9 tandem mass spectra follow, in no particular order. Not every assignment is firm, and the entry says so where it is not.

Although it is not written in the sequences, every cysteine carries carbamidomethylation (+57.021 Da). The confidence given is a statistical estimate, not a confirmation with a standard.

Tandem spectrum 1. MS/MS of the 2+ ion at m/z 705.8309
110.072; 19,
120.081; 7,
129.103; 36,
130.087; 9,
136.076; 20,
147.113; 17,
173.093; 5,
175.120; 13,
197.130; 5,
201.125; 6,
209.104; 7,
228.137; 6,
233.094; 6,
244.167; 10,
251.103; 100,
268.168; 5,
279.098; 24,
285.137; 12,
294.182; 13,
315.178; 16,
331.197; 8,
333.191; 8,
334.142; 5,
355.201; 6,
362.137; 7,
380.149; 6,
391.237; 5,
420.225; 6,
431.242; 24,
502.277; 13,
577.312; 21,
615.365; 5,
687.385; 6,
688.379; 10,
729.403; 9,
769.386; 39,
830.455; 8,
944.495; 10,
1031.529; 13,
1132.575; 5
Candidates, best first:
#1 DYTSNTNLAHFK - 0.90
Precursor mass error: -7.3 ppm
Fragment annotation:
110.072 → immonium H
120.081 → immonium F
129.103 → y1-H2O
130.087 → y1-NH3
136.076 → immonium Y
147.113 → y1
209.104 → int(AH)
228.137 → int(NL)
251.103 → a2
279.098 → b2
285.137 → int(HF)
294.182 → y2
362.137 → b3-H2O
380.149 → b3
431.242 → y3
502.277 → y4
615.365 → y5
729.403 → y6
830.455 → y7
944.495 → y8
1031.529 → y9
1132.575 → y10

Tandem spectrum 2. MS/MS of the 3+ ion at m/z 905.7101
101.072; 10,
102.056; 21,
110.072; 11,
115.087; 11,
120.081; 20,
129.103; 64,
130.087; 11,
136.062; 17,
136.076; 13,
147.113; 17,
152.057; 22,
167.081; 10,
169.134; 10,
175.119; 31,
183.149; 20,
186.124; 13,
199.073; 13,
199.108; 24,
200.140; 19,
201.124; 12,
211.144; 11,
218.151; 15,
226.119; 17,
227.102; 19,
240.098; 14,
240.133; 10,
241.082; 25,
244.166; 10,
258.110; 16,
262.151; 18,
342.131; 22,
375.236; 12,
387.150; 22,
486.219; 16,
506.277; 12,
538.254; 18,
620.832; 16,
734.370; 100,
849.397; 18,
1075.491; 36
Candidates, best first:
#1 AKNVEEDNESDLS(+79.97)EPEDPMMLSR - 0.45
#2 AKNVEEDNES(+79.97)DLSEPEDPMMLSR - 0.40
Fragment annotation (best match):
102.056 → immonium E
175.119 → y1
200.140 → b2
262.151 → y2
342.131 → int(PED)
375.236 → y3
506.277 → y4
538.254 → y9++
734.370 → y6
849.397 → y7
1075.491 → y9

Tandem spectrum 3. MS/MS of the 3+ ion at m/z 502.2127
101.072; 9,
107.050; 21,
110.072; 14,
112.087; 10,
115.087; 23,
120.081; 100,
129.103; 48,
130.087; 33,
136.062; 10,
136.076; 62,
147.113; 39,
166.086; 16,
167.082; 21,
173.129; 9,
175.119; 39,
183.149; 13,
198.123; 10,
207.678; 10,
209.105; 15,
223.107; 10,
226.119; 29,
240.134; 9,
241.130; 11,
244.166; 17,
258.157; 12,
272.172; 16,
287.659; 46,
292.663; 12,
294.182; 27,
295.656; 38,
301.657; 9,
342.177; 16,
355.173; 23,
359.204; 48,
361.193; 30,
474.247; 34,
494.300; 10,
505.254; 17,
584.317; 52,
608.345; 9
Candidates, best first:
#1 TRTY(+79.97)S(+79.97)QNSLFK - 0.50
#2 TRT(+79.97)YS(+79.97)QNSLFK - 0.25
#3 TRTYS(+79.97)QNS(+79.97)LFK - 0.15
#4 TRT(+79.97)Y(+79.97)SQNSLFK - 0.10
Fragment annotation (best match):
101.072 → immonium Q
112.087 → immonium R-NH3
120.081 → immonium F
129.103 → y1-H2O
130.087 → y1-NH3
136.076 → immonium Y
147.113 → y1
241.130 → b2-NH3
258.157 → b2
294.182 → y2
342.177 → b3-NH3
359.204 → b3
494.300 → y4
608.345 → y5

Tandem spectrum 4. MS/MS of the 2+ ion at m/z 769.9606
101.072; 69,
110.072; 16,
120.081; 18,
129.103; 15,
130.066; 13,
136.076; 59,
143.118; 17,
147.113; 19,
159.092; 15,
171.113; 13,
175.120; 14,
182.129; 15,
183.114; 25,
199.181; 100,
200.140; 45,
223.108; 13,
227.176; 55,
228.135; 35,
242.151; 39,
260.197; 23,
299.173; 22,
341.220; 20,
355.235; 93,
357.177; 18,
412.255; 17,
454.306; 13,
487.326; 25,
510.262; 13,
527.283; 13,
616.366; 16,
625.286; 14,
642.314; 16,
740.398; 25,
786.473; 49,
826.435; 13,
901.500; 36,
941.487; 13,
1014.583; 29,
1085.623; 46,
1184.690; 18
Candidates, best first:
#1 IIQVALDGLENILK - 0.99
Precursor mass error: -0.8 ppm
Fragment annotation:
101.072 → immonium Q
129.103 → y1-H2O
143.118 → int(VA-CO)
147.113 → y1
171.113 → int(VA)
199.181 → a2
200.140 → int(QV-CO)
227.176 → b2
228.135 → int(QV)
242.151 → int(IQ)
260.197 → y2
299.173 → int(QVA)
341.220 → int(IQV)
355.235 → b3
357.177 → int(LEN)
412.255 → int(IQVA)
454.306 → b4
487.326 → y4
616.366 → y5
786.473 → y7
901.500 → y8
1014.583 → y9
1085.623 → y10
1184.690 → y11

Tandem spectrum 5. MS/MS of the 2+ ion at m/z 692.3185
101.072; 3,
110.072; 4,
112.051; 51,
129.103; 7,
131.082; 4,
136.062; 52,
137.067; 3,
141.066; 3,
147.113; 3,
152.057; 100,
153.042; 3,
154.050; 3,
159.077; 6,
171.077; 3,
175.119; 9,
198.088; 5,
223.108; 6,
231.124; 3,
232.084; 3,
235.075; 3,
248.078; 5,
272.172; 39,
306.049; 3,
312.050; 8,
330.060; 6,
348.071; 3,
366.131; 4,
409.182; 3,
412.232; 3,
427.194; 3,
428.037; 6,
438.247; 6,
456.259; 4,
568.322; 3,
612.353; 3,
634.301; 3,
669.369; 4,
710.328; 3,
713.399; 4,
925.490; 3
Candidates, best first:
#1 SPYQPADHDTPR - 0.60
Fragment annotation:
101.072 → immonium Q
110.072 → immonium H
175.119 → y1
272.172 → y2

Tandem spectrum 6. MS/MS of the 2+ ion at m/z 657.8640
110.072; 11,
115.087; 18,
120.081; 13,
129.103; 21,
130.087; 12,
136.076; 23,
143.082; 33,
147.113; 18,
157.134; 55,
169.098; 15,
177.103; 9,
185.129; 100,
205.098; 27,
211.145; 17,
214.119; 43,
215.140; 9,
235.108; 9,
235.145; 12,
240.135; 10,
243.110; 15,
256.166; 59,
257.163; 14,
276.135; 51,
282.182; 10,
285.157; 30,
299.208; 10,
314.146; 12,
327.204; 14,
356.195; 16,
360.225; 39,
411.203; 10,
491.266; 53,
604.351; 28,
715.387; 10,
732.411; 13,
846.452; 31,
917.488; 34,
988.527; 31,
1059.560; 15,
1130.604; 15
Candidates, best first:
#1 IAAAAANQIMGGVK - 0.99
Precursor mass error: +0.7 ppm
Fragment annotation:
115.087 → int(AA-CO)
129.103 → y1-H2O
130.087 → y1-NH3
143.082 → int(AA)
147.113 → y1
157.134 → a2
185.129 → b2
214.119 → int(AAA)
243.110 → int(NQ)
256.166 → b3
285.157 → int(AAAA)
299.208 → a4
314.146 → int(ANQ)
327.204 → b4
356.195 → int(NQI)
360.225 → y4
491.266 → y5
604.351 → y6
715.387 → y7-NH3
732.411 → y7
846.452 → y8
917.488 → y9
988.527 → y10
1059.560 → y11
1130.604 → y12

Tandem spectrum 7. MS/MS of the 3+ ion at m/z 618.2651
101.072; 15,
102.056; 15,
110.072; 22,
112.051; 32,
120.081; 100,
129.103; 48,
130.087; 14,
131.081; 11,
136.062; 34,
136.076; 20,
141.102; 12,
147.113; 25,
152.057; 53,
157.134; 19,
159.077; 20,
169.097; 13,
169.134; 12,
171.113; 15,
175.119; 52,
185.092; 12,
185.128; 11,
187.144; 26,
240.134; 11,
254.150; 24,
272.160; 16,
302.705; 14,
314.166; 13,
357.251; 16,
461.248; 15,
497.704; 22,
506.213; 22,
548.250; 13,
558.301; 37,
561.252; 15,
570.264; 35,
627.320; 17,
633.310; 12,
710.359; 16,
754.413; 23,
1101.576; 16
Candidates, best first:
#1 TGFGTLSEM(+15.99)STS(+79.97)PSAQR - 0.85
Precursor mass error: +1.3 ppm
Fragment annotation:
101.072 → immonium Q
102.056 → immonium E
120.081 → immonium F
131.081 → a2
159.077 → b2
175.119 → y1
254.150 → int(GTL-H2O)
272.160 → int(GTL)
314.166 → y6-H3PO4++
461.248 → y4
558.301 → y5
627.320 → y6-H3PO4

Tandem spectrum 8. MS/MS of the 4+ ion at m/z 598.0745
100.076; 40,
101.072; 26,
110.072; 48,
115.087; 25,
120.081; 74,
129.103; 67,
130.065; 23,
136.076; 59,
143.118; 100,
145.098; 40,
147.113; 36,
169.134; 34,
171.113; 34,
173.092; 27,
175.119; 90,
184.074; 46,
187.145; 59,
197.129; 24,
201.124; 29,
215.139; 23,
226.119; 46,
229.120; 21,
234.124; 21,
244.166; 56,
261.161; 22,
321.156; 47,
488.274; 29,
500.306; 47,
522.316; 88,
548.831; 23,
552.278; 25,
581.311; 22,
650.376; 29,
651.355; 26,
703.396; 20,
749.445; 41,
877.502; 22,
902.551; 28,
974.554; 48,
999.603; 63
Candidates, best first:
#1 ATNFLFHTLLQEPQVQPHLR - 0.90
Precursor mass error: -0.6 ppm
Fragment annotation:
101.072 → immonium Q
110.072 → immonium H
120.081 → immonium F
145.098 → a2
173.092 → b2
175.119 → y1
522.316 → y4
650.376 → y5
749.445 → y6
877.502 → y7
974.554 → y8

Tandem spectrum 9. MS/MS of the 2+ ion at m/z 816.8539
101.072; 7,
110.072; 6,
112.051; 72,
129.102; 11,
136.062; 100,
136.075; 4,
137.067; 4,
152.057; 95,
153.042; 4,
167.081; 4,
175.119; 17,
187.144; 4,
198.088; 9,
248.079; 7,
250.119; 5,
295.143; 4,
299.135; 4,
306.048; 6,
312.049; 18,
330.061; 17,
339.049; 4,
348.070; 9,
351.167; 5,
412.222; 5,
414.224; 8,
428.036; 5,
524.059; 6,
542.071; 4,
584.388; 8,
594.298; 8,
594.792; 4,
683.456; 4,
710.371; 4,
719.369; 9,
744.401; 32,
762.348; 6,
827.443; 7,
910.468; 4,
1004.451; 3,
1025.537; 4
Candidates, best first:
#1 LTQS(+79.97)PTT(+79.97)PSNASIR - 0.80
#2 LT(+79.97)QSPTT(+79.97)PSNASIR - 0.10
Fragment annotation (best match):
101.072 → immonium Q
175.119 → y1
187.144 → a2
412.222 → b4-H3PO4
414.224 → y8-H3PO4++
744.401 → y7
827.443 → y8-H3PO4
1025.537 → y10-H3PO4

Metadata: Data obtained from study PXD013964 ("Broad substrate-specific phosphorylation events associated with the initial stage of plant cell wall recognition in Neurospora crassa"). The sample was sourced from Neurospora crassa. The digestion used trypsin. Recorded on Q Exactive.